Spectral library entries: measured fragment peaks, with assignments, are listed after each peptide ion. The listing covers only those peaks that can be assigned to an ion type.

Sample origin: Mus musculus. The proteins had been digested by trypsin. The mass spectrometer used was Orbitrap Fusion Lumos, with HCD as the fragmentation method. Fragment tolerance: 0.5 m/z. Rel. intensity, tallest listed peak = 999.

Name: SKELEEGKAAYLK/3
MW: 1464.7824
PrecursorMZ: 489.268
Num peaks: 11
129.1 251 y1-H2O
130.1 281 y1-NH3
147.0 291 y1
359.1 999 b6²⁺
374.6 304 y10³⁺
375.9 166 y7²⁺
458.3 187 b4
477.3 157 y4-NH3
486.5 307 b9²⁺
504.7 579 y9²⁺
587.4 234 b5
Confidence: highly likely, 90%

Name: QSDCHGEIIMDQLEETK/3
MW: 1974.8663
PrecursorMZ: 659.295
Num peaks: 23
129.1 247 y1-H2O
248.2 663 y2
377.2 273 y3
426.9 705 b8-H2O²⁺
435.9 285 b8²⁺
488.3 232 y4-H2O or y8-H2O²⁺
506.3 417 y4
619.3 435 y5
653.3 347 precursor-H2O³⁺
739.3 269 b7-H2O
740.3 930 b7-NH3
741.2 332 b7-NH3 isotope
747.4 373 y6
757.3 387 b7
852.4 260 b8-H2O
862.5 935 y7
863.5 392 y7 isotope
870.4 461 b8
871.4 240 b8 isotope
983.5 237 b9
993.5 999 y8
994.5 553 y8 isotope
1106.6 305 y9
Confidence: almost certain, 99%

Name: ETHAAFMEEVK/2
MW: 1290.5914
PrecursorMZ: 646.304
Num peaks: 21
129.1 150 y1-H2O
147.1 237 y1
246.2 234 y2
350.1 258 b3-H2O
368.2 138 b3
421.2 138 b4-H2O
439.2 128 b4
492.2 98 b5-H2O
504.3 999 y4
510.2 102 b5
531.5 731 y9²⁺
582.0 165 y10²⁺
629.3 191 a6
637.4 629 precursor-H2O²⁺
657.3 86 b6
782.4 136 y6
853.5 315 y7
854.5 135 y7 isotope
924.5 375 y8
925.5 153 y8 isotope
1046.5 160 b9
Confidence: almost certain, 99%

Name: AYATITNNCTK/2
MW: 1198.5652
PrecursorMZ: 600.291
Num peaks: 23
129.1 110 y1-H2O
136.1 718 Imm-Y
147.1 78 y1
207.1 999 a2
235.1 740 b2
306.1 159 b3
389.2 122 b4-H2O
407.2 90 b4
465.3 74 y4
474.3 111 y9-H2O²⁺
555.9 98 y10-H2O²⁺
579.2 202 y5
591.6 126 precursor-H2O²⁺
680.3 523 y6
681.3 131 y6 isotope
735.4 88 b7
793.4 362 y7
794.4 94 y7 isotope
894.4 419 y8
895.5 184 y8 isotope
947.5 128 y9-H2O
965.5 617 y9
966.5 195 y9 isotope
Confidence: almost certain, 99%